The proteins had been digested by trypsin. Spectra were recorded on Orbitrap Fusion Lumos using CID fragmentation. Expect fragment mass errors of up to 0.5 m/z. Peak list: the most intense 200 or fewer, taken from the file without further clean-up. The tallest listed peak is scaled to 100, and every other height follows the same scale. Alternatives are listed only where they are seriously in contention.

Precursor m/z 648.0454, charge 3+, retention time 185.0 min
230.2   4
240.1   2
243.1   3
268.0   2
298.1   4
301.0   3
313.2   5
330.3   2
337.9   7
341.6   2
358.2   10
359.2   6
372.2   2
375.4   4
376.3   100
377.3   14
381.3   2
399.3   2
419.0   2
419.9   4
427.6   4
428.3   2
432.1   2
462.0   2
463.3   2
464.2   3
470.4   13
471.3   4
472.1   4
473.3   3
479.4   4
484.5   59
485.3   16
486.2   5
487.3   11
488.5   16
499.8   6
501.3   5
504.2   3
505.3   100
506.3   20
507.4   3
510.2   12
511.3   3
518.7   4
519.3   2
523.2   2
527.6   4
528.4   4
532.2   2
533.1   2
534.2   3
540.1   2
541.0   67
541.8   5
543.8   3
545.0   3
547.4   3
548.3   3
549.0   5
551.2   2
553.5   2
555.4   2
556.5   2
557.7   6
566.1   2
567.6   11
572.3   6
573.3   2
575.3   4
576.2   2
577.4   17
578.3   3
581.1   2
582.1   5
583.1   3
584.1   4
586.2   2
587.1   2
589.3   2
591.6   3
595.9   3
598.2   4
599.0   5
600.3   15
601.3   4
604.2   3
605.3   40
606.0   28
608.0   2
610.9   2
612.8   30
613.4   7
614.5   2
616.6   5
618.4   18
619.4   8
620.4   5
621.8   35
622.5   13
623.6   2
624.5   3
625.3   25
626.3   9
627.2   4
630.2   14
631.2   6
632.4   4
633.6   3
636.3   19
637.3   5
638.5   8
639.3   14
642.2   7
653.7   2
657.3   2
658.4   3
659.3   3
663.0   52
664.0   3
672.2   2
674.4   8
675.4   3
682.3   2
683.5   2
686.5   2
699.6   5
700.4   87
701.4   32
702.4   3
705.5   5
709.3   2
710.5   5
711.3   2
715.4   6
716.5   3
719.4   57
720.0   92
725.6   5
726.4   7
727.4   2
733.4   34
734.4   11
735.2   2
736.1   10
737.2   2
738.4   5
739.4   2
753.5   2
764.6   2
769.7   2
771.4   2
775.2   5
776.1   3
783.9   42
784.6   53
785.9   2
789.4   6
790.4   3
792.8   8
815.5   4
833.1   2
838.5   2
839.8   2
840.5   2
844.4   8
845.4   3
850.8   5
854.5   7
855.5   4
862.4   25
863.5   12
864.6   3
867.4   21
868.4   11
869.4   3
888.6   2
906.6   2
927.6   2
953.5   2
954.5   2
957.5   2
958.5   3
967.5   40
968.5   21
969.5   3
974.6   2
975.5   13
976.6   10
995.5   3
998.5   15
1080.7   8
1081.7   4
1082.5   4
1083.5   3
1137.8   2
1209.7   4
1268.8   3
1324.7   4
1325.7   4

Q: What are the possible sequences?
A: {"[TMT6plex]-AAISQPGILEDLEK[TMT6plex]": "99%"}

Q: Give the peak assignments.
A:
m/z 358.2: y1-H2O or y4-H2O^2
m/z 372.2: b2
m/z 376.3: y1
m/z 377.3: y1 13C
m/z 484.5: b8^2
m/z 487.3: y2-H2O
m/z 488.5: y6^2
m/z 505.3: y2
m/z 506.3: y2 13C
m/z 541.0: b9^2
m/z 572.3: b4
m/z 600.3: y3-H2O
m/z 605.3: b10^2
m/z 618.4: y3
m/z 619.4: y3 13C
m/z 621.8: y9^2
m/z 663.0: b11^2
m/z 700.4: b5
m/z 701.4: b5 13C
m/z 719.4: b12^2
m/z 733.4: y4
m/z 734.4: y4 13C
m/z 783.9: b13^2
m/z 854.5: b7
m/z 855.5: b7 13C
m/z 862.4: y5
m/z 863.5: y5 13C
m/z 957.5: y6-H2O
m/z 967.5: b8
m/z 968.5: b8 13C
m/z 975.5: y6
m/z 976.6: y6 13C
m/z 1080.7: b9
m/z 1081.7: b9 13C
m/z 1209.7: b10
m/z 1324.7: b11

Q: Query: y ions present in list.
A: y1, y2, y3, y4, y5, y6 and y9.